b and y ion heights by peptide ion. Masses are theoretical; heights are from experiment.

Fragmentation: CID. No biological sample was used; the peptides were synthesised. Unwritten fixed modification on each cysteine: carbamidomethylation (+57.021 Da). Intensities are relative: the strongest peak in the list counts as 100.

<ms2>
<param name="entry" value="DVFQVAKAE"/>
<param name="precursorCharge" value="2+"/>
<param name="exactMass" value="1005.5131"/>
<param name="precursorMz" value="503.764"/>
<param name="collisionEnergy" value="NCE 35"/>
<mz>148.060 215.103 219.098 259.153 323.182 347.193 362.171 394.719 396.716 418.230 430.237 446.250 490.230 517.298 589.298 645.357 660.335 788.430 792.425 859.467</mz>
<intensity>12 12 34 4 3 47 14 17 100 66 11 11 24 35 54 25 53 46 33 46</intensity>
<assignment>"y1" "b2" "y2" "y5^2" "y6^2" "y3" "b3" "b7^2" "y7^2" "y4" "b8^2" "y8^2" "b4" "y5" "b5" "y6" "b6" "b7" "y7" "b8"</assignment>
</ms2>

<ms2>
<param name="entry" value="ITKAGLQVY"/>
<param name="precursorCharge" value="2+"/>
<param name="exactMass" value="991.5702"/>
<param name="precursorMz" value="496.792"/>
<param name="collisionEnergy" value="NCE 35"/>
<mz>182.081 215.139 281.150 343.234 356.721 406.255 409.208 414.271 440.250 471.293 522.292 579.314 584.377 650.351 712.435 778.446 811.504 879.493</mz>
<intensity>48 29 41 18 16 79 15 8 3 9 4 4 25 24 70 92 100 26</intensity>
<assignment>"y1" "b2" "y2" "b3" "b7^2" "b8^2" "y3" "b4" "y8^2" "b5" "y4" "y5" "b6" "y6" "b7" "y7" "b8" "y8"</assignment>
</ms2>

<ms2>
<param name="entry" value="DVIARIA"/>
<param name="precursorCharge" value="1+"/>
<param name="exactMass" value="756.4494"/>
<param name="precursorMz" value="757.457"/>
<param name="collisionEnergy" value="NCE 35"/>
<mz>328.187 359.240 399.224 430.277 543.361 555.325 642.430 668.409</mz>
<intensity>7 2 4 3 4 47 100 15</intensity>
<assignment>"b3" "y3" "b4" "y4" "y5" "b5" "y6" "b6"</assignment>
</ms2>

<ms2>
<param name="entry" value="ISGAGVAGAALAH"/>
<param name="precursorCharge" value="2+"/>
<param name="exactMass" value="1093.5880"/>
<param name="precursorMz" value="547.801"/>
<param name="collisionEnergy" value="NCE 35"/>
<mz>201.123 227.114 258.145 270.150 329.182 340.198 355.203 383.714 386.203 411.235 419.233 447.743 482.272 485.272 491.259 539.294 556.309 610.331 613.330 684.367 709.399 755.405 766.421 837.458 868.489 894.479 939.526 981.511</mz>
<intensity>4 5 3 1 9 8 2 4 4 11 2 17 14 36 12 61 11 100 5 8 16 8 43 5 4 22 4 6</intensity>
<assignment>"b2" "y2" "b3" "y6^2" "b4" "y3" "y8^2" "y9^2" "b5" "y4" "y10^2" "y11^2" "y5" "b6" "y12^2" "y6" "b7" "y7" "b8" "b9" "y8" "b10" "y9" "y10" "b11" "y11" "b12" "y12"</assignment>
</ms2>

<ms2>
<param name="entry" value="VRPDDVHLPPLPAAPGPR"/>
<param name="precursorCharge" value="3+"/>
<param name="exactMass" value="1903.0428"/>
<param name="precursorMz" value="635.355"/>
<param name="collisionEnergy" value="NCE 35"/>
<mz>333.190 410.209 426.246 438.259 466.751 468.257 486.785 515.277 543.327 568.320 583.283 611.856 620.346 661.391 665.373 682.352 739.909 778.457 819.411 824.944 875.510 932.495 972.562 1085.647</mz>
<intensity>2 15 2 2 26 2 100 6 4 3 18 2 10 18 12 6 2 1 5 1 8 52 27 2</intensity>
<assignment>"y7^2" "b7^2" "y4" "y9^2" "b8^2" "b4" "y10^2" "b9^2" "y11^2" "y6" "b5" "y12^2" "b11^2" "y13^2" "y7" "b6" "b14^2" "y8" "b7" "y16^2" "y9" "b8" "y10" "y11"</assignment>
</ms2>

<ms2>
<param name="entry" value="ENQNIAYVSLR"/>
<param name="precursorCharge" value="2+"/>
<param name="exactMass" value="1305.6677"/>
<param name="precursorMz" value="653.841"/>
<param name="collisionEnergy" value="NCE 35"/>
<mz>244.093 288.203 354.706 372.151 375.235 411.248 468.269 474.303 486.194 532.298 589.320 599.278 637.367 670.315 708.404 821.488 833.379 932.447 935.531 1019.479 1063.589</mz>
<intensity>3 5 4 2 47 3 13 34 5 9 8 18 55 6 100 12 6 12 13 2 5</intensity>
<assignment>"b2" "y2" "y6^2" "b3" "y3" "y7^2" "y8^2" "y4" "b4" "y9^2" "y10^2" "b5" "y5" "b6" "y6" "y7" "b7" "b8" "y8" "b9" "y9"</assignment>
</ms2>

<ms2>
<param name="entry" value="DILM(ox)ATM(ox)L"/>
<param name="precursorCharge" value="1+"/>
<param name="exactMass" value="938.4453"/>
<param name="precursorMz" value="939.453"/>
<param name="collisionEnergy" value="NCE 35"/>
<mz>279.137 342.202 380.185 451.222 489.238 560.275 598.258 661.323 711.342 808.358 824.426</mz>
<intensity>3 3 9 14 20 34 58 74 68 100 2</intensity>
<assignment>"y2" "b3" "y3" "y4" "b4" "b5" "y5" "b6" "y6" "b7" "y7"</assignment>
</ms2>

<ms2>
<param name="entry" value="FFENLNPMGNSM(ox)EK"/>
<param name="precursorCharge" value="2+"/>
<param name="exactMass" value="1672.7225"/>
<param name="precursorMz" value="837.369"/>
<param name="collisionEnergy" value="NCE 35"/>
<mz>276.155 295.144 423.191 424.187 510.223 538.230 624.266 625.779 651.314 681.287 690.300 763.834 765.357 812.328 909.380 993.450 1023.423 1050.471 1136.507 1164.514 1250.550 1251.546 1379.593 1398.582 1526.661 1527.624</mz>
<intensity>1 3 3 3 7 4 4 1 13 16 9 7 17 9 100 4 39 3 9 6 10 6 3 3 4 6</intensity>
<assignment>"y2" "b2" "y3" "b3" "y4" "b4" "y5" "y11^2" "b5" "y6" "y12^2" "y13^2" "b6" "y7" "y8" "b8" "y9" "b9" "y10" "b10" "y11" "b11" "y12" "b12" "y13" "b13"</assignment>
</ms2>

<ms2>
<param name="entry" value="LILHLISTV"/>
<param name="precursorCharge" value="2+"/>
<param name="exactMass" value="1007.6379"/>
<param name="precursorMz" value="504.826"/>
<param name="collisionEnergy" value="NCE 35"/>
<mz>219.134 227.175 306.166 335.200 340.259 352.247 391.742 419.250 446.287 448.284 477.318 532.334 590.402 669.393 703.487 782.477 790.519 891.566 895.561</mz>
<intensity>12 15 43 3 2 1 8 5 17 26 30 3 9 4 100 41 25 21 2</intensity>
<assignment>"y2" "b2" "y3" "y6^2" "b3" "b6^2" "y7^2" "y4" "b8^2" "y8^2" "b4" "y5" "b5" "y6" "b6" "y7" "b7" "b8" "y8"</assignment>
</ms2>

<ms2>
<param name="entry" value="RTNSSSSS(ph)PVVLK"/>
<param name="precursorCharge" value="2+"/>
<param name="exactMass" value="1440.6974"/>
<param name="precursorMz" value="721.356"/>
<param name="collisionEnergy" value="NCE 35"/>
<mz>258.156 260.197 359.265 360.667 372.199 405.212 444.166 458.334 459.231 535.760 542.227 546.263 555.386 591.761 592.782 633.295 643.305 648.303 809.417 887.325 896.449 983.481 984.378 1070.513 1083.447 1182.515 1184.556 1295.599</mz>
<intensity>3 18 14 3 5 1 2 3 5 2 7 7 100 4 1 5 4 9 3 3 1 3 2 3 15 23 3 14</intensity>
<assignment>"b2" "y2" "y3" "b7^2" "b3" "y7^2" "b8^2" "y4" "b4" "y10^2" "b10^2" "b5" "y5" "b11^2" "y11^2" "b6" "y12^2" "b12^2" "y7" "b8" "y8" "y9" "b9" "y10" "b10" "b11" "y11" "b12"</assignment>
</ms2>

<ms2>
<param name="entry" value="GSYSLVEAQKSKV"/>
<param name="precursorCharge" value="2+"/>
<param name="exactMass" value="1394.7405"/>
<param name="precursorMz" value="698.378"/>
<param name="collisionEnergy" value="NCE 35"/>
<mz>395.156 444.761 461.308 501.303 508.240 544.819 575.791 589.367 607.309 626.351 639.838 660.404 669.867 789.446 807.388 888.515 935.447 1001.599 1088.631 1150.574</mz>
<intensity>13 7 13 7 100 20 7 27 13 27 47 27 20 67 7 53 13 13 13 27</intensity>
<assignment>"b4" "y8^2" "y4" "y9^2" "b5" "y10^2" "b11^2" "y5" "b6" "y11^2" "b12^2" "y6" "y12^2" "y7" "b8" "y8" "b9" "y9" "y10" "b11"</assignment>
</ms2>